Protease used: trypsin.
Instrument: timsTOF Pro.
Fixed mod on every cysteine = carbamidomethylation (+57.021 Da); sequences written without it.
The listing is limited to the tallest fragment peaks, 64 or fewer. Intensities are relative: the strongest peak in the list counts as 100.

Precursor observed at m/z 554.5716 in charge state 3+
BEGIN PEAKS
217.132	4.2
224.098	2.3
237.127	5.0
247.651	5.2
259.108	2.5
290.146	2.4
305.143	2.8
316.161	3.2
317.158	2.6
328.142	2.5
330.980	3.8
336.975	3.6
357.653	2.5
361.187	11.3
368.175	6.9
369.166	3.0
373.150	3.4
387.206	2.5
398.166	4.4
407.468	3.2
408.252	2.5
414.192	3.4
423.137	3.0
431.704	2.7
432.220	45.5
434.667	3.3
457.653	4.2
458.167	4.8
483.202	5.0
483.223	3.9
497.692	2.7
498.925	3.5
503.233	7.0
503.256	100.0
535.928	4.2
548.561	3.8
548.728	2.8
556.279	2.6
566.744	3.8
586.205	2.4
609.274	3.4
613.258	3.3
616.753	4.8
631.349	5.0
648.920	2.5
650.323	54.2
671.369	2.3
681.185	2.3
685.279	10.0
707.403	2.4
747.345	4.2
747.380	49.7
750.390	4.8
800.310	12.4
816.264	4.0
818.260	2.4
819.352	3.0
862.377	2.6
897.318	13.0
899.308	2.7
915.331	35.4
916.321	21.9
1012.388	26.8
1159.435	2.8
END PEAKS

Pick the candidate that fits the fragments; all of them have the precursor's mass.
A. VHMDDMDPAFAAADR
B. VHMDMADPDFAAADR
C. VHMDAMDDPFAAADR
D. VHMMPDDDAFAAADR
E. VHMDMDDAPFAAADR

Select C (VHMDAMDDPFAAADR).

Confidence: near certain
Peak assignments: 290.146 [y2] | 317.158 [y6-NH3++] | 361.187 [y3] | 368.175 [b3] | 431.704 [y8++] | 432.220 [y4] | 458.167 [b8++] | 483.202 [b4] | 497.692 [b9-H2O++] | 503.256 [y5] | 548.561 [prec-H2O+++] | 650.323 [y6] | 685.279 [b6] | 747.380 [y7] | 800.310 [b7] | 897.318 [b8-H2O] | 915.331 [b8] | 1012.388 [b9] | 1159.435 [b10]